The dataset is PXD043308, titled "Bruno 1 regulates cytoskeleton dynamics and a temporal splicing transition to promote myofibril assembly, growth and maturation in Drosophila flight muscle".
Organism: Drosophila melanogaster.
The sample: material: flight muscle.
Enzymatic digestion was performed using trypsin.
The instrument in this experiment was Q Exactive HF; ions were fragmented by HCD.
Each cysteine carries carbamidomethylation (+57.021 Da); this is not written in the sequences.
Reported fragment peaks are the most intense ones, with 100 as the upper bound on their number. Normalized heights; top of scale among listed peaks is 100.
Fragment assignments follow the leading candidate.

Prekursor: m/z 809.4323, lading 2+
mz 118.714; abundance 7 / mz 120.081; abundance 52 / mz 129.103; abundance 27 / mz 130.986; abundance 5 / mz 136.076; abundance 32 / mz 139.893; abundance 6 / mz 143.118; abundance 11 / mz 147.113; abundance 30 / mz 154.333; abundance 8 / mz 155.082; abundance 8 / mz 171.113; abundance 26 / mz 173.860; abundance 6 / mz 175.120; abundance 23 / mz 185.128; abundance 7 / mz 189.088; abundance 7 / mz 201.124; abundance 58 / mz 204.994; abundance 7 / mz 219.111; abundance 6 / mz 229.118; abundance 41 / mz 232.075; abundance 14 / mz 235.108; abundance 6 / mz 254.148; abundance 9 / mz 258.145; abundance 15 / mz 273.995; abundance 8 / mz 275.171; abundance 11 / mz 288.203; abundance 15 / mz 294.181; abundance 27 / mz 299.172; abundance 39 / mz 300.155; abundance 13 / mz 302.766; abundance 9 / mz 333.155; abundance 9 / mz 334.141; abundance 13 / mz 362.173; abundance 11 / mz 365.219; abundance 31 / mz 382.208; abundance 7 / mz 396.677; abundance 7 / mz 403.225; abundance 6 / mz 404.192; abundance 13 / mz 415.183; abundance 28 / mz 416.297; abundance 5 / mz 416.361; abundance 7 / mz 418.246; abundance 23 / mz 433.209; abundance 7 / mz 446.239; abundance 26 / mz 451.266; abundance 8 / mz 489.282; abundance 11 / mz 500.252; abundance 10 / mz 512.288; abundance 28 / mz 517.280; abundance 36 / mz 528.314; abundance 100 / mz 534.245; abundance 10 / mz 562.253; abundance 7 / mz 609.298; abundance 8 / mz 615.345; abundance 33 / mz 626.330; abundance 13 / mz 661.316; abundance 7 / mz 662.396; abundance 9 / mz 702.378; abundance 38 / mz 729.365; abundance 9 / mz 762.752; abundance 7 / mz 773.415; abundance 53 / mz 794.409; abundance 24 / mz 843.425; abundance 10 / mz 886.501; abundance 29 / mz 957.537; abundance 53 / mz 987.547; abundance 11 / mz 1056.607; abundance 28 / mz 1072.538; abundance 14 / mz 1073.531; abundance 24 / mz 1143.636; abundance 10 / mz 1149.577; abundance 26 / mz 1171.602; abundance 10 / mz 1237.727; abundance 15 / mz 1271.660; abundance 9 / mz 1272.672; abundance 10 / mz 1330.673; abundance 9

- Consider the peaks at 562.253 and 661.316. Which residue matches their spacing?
  The spacing comes out at 99.063. That corresponds to valine (V), residue mass 99.068.

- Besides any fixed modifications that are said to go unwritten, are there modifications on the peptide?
  No modifications to list.

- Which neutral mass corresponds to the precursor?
  (m/z − 1.00728) × 2 = 1616.850 Da.

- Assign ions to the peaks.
  120.081 imm F | 129.103 y(1)-H2O | 143.118 internal-VA-CO | 147.113 y(1) | 155.082 internal-PG | 171.113 internal-VA | 185.128 internal-IA | 201.124 a(2) | 229.118 b(2) | 254.148 internal-PGV | 258.145 y(2)-NH3 | 275.171 y(2) | 300.155 b(3) | 334.141 internal-ADF | 362.173 internal-DFV | 382.208 internal-PGVQ | 415.183 b(4) | 433.209 internal-ADFV | 528.314 y(5) | 562.253 b(5) | 615.345 y(6) | 661.316 b(6) | 702.378 y(7) | 773.415 y(8) | 886.501 y(9) | 957.537 y(10) | 1056.607 y(11) | 1072.538 b(11)-H2O

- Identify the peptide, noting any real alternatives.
  DIADFVALASSPGVQK
How sure: confident, 99%
Other contenders: none found

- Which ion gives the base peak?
  The peak at m/z 528.314 is assigned to y(5), which represents the last 5 residues (PGVQK), charge 1+.